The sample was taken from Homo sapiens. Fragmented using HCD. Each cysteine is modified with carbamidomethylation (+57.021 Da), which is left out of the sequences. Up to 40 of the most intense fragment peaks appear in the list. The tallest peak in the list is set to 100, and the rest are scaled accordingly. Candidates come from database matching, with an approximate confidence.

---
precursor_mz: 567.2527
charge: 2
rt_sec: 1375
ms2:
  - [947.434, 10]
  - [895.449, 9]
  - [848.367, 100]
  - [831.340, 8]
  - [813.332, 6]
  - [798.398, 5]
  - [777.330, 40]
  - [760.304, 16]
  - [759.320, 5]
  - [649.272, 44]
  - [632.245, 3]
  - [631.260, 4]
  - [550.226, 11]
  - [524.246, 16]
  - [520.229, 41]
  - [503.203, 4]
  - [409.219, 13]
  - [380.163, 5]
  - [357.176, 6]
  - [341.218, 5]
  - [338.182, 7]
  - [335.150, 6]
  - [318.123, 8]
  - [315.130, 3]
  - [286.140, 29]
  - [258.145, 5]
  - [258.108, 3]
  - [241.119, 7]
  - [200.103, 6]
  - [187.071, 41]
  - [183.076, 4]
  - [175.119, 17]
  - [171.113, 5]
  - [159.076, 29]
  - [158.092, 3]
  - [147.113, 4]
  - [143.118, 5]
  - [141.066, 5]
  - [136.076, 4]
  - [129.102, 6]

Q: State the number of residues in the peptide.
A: It contains 10 residues.

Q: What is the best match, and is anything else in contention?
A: DAVAQEGQCR (99%)

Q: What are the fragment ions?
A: 848.367: y7, 649.272: y5, 187.071: b2, 520.229: y4, 777.330: y6, 286.140: b3, 159.076: a2, 175.119: y1, 760.304: y6-NH3, 947.434: y8, 831.340: y7-NH3, 318.123: y2-NH3, 200.103: internal-AQ, 335.150: y2, 357.176: b4, 759.320: y6-H2O, 143.118: internal-AV-CO, 258.145: a3, 171.113: internal-AV, 380.163: y6-H2O(2+), 503.203: y4-NH3, 631.260: y5-H2O, 315.130: internal-QEG, 158.092: y1-NH3, 632.245: y5-NH3, 258.108: internal-QE

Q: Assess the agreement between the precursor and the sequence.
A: The m/z should be 567.2538 in theory, so the error is -2.0 ppm.

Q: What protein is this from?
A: Ubiquitin carboxyl-terminal hydrolase isozyme L1 (UCHL1, P09936), residues 144 to 153.